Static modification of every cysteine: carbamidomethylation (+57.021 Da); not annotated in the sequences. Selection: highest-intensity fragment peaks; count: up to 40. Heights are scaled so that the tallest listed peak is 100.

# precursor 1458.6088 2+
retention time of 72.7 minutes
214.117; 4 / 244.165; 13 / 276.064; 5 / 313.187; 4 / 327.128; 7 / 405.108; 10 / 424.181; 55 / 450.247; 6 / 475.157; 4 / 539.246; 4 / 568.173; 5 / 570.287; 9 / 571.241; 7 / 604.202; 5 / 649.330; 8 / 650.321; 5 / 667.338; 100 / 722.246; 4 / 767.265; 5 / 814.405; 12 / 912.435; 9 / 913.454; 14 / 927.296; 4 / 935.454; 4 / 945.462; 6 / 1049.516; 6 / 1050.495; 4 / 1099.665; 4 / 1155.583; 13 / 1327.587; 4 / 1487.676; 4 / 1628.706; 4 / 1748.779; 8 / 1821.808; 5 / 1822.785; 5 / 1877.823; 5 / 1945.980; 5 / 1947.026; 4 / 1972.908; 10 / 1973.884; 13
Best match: AQCDEYCIQGDNCFPIMFPPNDPK (fairly high)
Chemical formula: C125H182N32O41S4; Monoisotopic mass: 2915.2023 Da; Explained intensity: 68%; Cleavages seen: 10 of 23; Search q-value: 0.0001; Protein match: Lactoperoxidase (LPO, P22079); Protein positions: 244-267; Organism: Homo sapiens; Neutral mass: 2915.203 Da; Order not fixed by the main ion series: A1-D4, I8-Q9, G10-F14, P15-M17, P20-D22, P23-K24
Assigned peaks:
  244.165 y2
  570.287 y5
  667.338 y6
  814.405 y7
  1155.583 y10
  1748.779 y15
  475.157 b4
  604.202 b5
  767.265 b6
  927.296 b7
  649.330 y6-H2O
  1972.908 y17-NH3
  276.064 internal CD
  327.128 internal PND
  405.108 internal CDE
  424.181 internal PPND
  568.173 internal CDEY

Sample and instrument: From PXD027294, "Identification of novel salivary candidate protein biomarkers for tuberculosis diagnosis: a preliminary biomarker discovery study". The sample derives from Homo sapiens. Sample conditions: material: saliva. For digestion, trypsin was used. Fragmentation was carried out by HCD, with Q Exactive as the instrument.